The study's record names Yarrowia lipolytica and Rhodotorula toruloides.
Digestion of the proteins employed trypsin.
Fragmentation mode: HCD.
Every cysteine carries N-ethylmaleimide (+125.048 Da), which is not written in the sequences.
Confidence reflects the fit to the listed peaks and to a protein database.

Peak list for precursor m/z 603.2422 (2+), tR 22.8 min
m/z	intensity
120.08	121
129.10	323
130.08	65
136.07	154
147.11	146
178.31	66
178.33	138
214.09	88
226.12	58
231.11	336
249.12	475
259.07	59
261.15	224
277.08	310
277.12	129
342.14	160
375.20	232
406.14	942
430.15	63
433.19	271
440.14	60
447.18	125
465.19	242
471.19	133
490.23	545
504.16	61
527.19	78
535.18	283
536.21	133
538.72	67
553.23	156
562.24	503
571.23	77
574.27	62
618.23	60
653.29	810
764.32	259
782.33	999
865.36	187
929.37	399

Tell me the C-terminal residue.
That is lysine (K).

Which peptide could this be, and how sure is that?
EFM[Oxidation]EYDNNK
P(correct): 99%

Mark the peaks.
| m/z | ion |
|---|---|
| 147.11 | y1 |
| 261.15 | y2 |
| 375.20 | y3 |
| 490.23 | y4 |
| 653.29 | y5 |
| 782.33 | y6 |
| 929.37 | y7 |
| 465.19 | y7²⁺ |
| 538.72 | y8²⁺ |
| 277.12 | b2 |
| 129.10 | y1-H2O |
| 130.08 | y1-NH3 |
| 764.32 | y6-H2O |
| 865.36 | y7-CH4SO |
| 433.19 | y7-CH4SO²⁺ |
| 406.14 | b3-H2O |
| 535.18 | b4-H2O |
| 249.12 | a2 |
| 259.07 | M[Oxidation]E-H2O internal |
| 277.08 | M[Oxidation]E internal |
| 440.14 | M[Oxidation]EY internal |
| 120.08 | Imm-F |
| 136.07 | Imm-Y |